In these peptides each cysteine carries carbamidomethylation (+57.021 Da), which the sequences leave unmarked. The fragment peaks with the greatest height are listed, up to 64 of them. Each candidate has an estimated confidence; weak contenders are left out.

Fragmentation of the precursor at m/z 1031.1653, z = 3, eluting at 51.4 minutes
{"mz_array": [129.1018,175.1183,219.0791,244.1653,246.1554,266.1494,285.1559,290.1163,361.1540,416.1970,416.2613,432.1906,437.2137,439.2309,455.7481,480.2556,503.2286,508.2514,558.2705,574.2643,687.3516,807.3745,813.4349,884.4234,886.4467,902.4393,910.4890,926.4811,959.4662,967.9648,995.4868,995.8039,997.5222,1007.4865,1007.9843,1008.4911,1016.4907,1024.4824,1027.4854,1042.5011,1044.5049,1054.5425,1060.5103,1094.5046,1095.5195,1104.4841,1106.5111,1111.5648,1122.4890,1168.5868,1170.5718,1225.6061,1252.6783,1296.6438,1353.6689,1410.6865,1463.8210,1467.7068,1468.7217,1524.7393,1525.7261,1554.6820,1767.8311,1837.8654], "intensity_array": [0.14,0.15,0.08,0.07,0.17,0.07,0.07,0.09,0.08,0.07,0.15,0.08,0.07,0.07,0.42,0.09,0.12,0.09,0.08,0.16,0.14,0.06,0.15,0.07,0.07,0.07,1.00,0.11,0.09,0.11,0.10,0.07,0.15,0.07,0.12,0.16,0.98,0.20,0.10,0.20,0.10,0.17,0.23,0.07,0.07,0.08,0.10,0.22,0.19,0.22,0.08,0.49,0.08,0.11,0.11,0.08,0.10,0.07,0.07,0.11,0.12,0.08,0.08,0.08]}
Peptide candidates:
#1 M[Oxidation]AAAAAALSGAGTPPAGGGAGGGGAGGGGSPPGGWAVAR [firm, 99%]
Calculated mass: 3090.4690 Da
Mass error: +1.6 ppm
Share of listed intensity explained: 75%
Backbone bonds with an ion: 27 of 38
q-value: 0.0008
Protein: Forkhead box protein K2 (FOXK2, Q01167)
Residues: 1-39
Measured neutral mass: 3090.474 Da
Peak annotations: 910.4890 (y9); 1016.4907 (y26^2); 1225.6061 (y14); 455.7481 (y9^2); 1060.5103 (b13); 1111.5648 (y12); 1168.5868 (y13); 1042.5011 (b13-H2O); 1054.5425 (y11); 246.1554 (y2); 1008.4911 (y26-NH3^2 M+1); 574.2643 (b7); 416.2613 (y4); 175.1183 (y1); 997.5222 (y10); 813.4349 (y8); 687.3516 (b8); 503.2286 (b6); 1007.9843 (y26-NH3^2); 1296.6438 (y15); 1353.6689 (y16); 1524.7393 (y19); 967.9648 (y25^2); 959.4662 (b12); 290.1163 (b3); 361.1540 (b4); 1410.6865 (y17); 1837.8654 (y24); 219.0791 (b2); 432.1906 (b5); 439.2309 (b6-CH4SO); 1095.5195 (y28^2); 1007.4865 (y26-H2O^2); 902.4393 (b11); 884.4234 (b11-H2O); 1468.7217 (y18 M+1); 437.2137 (internal PPAGGG); 266.1494 (internal PPA); 1467.7068 (y18); 285.1559 (internal AAAA)

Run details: Sample origin: Homo sapiens. Conditions of this sample: material: immunoprecipitated FOXK2 protein; extract: FOXK2 immunoprecipitation, S-Trap digest. Proteolysis: trypsin. How were the spectra acquired? On Orbitrap Fusion Lumos, using HCD.